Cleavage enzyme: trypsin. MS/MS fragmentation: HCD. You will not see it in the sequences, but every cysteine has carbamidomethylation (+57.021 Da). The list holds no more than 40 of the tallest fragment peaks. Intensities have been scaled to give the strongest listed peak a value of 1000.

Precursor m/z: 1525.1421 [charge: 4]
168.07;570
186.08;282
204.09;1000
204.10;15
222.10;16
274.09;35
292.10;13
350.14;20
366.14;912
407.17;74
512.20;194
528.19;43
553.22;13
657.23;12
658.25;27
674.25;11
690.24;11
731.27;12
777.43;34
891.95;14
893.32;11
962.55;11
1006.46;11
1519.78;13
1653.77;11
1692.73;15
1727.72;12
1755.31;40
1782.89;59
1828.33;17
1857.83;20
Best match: no peptide assigned
Observed mass: 6096.539 Da